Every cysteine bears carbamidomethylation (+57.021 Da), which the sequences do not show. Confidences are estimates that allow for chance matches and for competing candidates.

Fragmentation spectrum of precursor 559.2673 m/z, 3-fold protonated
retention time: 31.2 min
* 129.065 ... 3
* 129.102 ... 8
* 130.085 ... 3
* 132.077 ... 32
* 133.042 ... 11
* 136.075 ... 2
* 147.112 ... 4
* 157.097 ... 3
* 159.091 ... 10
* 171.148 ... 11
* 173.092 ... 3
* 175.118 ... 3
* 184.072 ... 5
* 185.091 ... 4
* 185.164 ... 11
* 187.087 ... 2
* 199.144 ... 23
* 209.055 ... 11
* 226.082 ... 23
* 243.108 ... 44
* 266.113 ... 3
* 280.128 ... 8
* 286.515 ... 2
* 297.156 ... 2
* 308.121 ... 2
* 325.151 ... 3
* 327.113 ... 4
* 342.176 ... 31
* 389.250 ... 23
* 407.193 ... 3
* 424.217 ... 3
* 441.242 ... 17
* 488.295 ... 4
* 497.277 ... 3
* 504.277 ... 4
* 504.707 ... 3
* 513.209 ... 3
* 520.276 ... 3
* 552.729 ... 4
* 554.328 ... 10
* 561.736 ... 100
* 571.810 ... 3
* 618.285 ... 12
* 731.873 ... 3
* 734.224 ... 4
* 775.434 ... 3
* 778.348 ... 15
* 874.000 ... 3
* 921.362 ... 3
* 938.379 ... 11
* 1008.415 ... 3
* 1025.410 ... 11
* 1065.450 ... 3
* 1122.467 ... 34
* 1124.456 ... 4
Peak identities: 129.102 [y1-H2O], 130.085 [y1-NH3], 133.042 [Imm-C(cam)], 147.112 [y1], 157.097 [int. PS-CO], 171.148 [int. VV-CO], 185.091 [int. PS], 199.144 [int. VV], 226.082 [b2-NH3], 243.108 [b2], 325.151 [b3-NH3], 342.176 [b3], 389.250 [y2], 424.217 [b4-NH3], 441.242 [b4], 504.277 [y3], 513.209 [y7++], 552.729 [y8-H2O++], 554.328 [b5], 561.736 [y8++], 734.224 [int. PSCCND], 778.348 [y5], 938.379 [y6], 1025.410 [y7], 1122.467 [y8]
Sequences that fit:
1) NQVVIPSCCNDK[GG]K (99%)
Elemental formula: C67H114N22O24S2; Error: -1.0 ppm; Matched intensity: 72%; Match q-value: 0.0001; Taxon: Mus musculus; Order taken from the database: N1-Q2, C9-N10

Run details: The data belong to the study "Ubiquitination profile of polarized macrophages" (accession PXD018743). The sample was obtained from Mus musculus. Conditions of this sample: material: macrophages; treatment: vehicle (PBS); extract: K-ε-GG ubiquitin remnant peptide enrichment. Proteolysis was carried out with trypsin. Instrument and fragmentation method: Q Exactive, HCD.